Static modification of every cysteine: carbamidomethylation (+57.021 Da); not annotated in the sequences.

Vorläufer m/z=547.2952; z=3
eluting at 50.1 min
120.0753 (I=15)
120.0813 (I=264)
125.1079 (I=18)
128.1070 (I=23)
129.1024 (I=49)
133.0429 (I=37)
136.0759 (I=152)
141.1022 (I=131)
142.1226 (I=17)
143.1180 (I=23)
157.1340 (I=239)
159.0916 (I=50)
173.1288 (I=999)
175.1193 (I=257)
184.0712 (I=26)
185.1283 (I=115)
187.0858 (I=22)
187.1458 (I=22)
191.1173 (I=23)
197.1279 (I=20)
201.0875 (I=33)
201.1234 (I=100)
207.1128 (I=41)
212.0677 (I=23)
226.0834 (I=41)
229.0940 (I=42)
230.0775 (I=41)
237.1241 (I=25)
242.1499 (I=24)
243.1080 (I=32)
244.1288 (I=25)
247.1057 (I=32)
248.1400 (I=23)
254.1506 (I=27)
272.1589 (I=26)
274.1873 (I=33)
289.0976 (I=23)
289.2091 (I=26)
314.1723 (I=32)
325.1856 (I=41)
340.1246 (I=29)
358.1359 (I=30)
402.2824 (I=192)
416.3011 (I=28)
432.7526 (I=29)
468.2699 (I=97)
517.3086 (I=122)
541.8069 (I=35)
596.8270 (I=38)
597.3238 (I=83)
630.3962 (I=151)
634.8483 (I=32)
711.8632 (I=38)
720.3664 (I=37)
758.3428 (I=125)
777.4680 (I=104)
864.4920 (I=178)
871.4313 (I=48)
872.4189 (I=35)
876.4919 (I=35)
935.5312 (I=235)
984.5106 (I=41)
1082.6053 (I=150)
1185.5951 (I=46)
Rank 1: SLNNQFASFIDKVR with an M+1 precursor
Est. probability: 90%
Formula: C73H115N21O22
Cleavages seen: 10 of 13
Residues whose order the peaks leave open: S1-L2, N3-Q5
Assigned peaks:
mz,ion
120.0813,imm. F
173.1288,a2
175.1193,y1
201.1234,b2
229.0940,internal NN
243.1080,internal NQ
244.1288,internal DK
274.1873,y2
402.2824,y3
432.7526,y7^2
468.2699,y8^2
517.3086,y4
541.8069,y9^2
596.8270,y10-H2O^2
597.3238,y10-NH3^2
630.3962,y5
758.3428,b7-NH3
777.4680,y6
864.4920,y7
935.5312,y8
1082.6053,y9

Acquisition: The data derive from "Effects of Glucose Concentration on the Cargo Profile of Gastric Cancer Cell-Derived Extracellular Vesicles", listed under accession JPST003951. Taxon: Mus musculus. The sample: strain: GAN-KP gastric cancer cells; material: extracellular vesicles from conditioned medium. Enzyme used for proteolysis: trypsin. Mass spectrometer: Q Exactive.